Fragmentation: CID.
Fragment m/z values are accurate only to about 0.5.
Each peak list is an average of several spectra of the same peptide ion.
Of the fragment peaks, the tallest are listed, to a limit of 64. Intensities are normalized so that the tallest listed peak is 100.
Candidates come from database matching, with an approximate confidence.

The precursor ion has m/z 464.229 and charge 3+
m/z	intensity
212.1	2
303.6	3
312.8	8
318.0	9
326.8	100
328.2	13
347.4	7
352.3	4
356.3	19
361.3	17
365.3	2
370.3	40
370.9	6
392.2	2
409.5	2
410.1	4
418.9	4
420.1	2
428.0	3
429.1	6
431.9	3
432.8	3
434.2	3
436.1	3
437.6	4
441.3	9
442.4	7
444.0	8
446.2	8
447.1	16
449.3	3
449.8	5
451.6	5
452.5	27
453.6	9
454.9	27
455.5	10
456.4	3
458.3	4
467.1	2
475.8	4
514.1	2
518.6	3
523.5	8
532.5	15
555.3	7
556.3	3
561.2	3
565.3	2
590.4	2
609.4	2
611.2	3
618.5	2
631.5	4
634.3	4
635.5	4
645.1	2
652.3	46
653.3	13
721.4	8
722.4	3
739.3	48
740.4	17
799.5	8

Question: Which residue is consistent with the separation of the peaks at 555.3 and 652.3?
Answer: The two peaks differ by 97.0; this matches proline (P), residue mass 97.1.

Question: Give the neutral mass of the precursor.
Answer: 1389.665 Da, where the mass equals 3 times (m/z − 1.00728).

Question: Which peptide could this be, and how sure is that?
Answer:
  GGLHSSISPNLGDH (confidence 99%)

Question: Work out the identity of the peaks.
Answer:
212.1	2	?
303.6	3	?
312.8	8	?
318.0	9	?
326.8	100	b7^2
328.2	13	y3
347.4	7	?
352.3	4	?
356.3	19	?
361.3	17	b8-H2O^2 or y7-H2O^2
365.3	2	b4
370.3	40	y7^2 or b8^2
370.9	6	?
392.2	2	?
409.5	2	?
410.1	4	?
418.9	4	?
420.1	2	?
428.0	3	?
429.1	6	?
431.9	3	?
432.8	3	?
434.2	3	?
436.1	3	?
437.6	4	?
441.3	9	y4
442.4	7	?
444.0	8	?
446.2	8	?
447.1	16	?
449.3	3	?
449.8	5	?
451.6	5	?
452.5	27	?
453.6	9	?
454.9	27	?
455.5	10	?
456.4	3	?
458.3	4	?
467.1	2	?
475.8	4	?
514.1	2	?
518.6	3	?
523.5	8	b11-H2O^2
532.5	15	b11^2
555.3	7	y5
556.3	3	y5 isotope
561.2	3	?
565.3	2	?
590.4	2	?
609.4	2	?
611.2	3	?
618.5	2	?
631.5	4	?
634.3	4	?
635.5	4	?
645.1	2	?
652.3	46	y6
653.3	13	y6 isotope
721.4	8	b8-H2O or y7-H2O
722.4	3	?
739.3	48	y7 or b8
740.4	17	?
799.5	8	?

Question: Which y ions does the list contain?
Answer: y3, y4, y5 and y6.

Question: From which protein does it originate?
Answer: Switch-activating protein 1 (sap1, P40847), residues 241 to 254.

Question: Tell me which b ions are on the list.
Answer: b4, b7 and b11.